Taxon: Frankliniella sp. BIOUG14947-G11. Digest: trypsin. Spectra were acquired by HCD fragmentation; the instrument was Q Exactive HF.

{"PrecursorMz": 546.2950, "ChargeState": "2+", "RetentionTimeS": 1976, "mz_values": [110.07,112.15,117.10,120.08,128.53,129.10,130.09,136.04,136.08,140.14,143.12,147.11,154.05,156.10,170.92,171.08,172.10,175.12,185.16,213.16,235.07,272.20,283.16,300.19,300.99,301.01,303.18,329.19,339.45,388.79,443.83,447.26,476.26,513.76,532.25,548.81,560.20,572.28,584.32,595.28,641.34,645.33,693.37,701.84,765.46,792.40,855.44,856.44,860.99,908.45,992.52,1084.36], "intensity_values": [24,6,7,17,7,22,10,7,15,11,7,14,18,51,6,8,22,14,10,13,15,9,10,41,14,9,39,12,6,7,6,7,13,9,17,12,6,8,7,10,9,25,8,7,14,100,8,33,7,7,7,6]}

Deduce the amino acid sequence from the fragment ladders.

Precursor neutral mass is 1090.575 Da (m/z 546.2950, charge state 2+).

Starting from water plus a proton (19.018), the y series reads from the C-terminus:
y1 175.12: +156.10 = R
y2 303.18: +128.06 = Q
y4 532.25: +229.07 = a gap, perhaps D + N
y5 645.33: +113.08 = L/I
y6 792.40: +147.07 = F
y? 992.52: +200.12 = a gap, perhaps L/I + S, or T + V
Gap from the last y ion to MH+: 99.06 = V

b ladder, read from the N-terminal end, beginning with a proton (1.007):
b2 300.19: +299.18 = a gap, perhaps L/I + W
b3 447.26: +147.07 = F

Combined: V[200.12]FL[229.07]QR. These steps give only the mass of each gap. L is written for L/I.

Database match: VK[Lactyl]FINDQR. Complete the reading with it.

200.12 Da is K[Lactyl], whose residues add up to 200.116.
229.07 Da is ND, whose residues add up to 229.070.
Whole peptide: calculated 1090.577 Da, measured 1090.575.

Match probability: 0.90
Explained peaks: 175.12 (y1) | 303.18 (y2) | 532.25 (y4) | 645.33 (y5) | 792.40 (y6) | 992.52 (y7) | 300.19 (b2) | 447.26 (b3) | 283.16 (b2-NH3) | 272.20 (a2) | 120.08 (F immonium)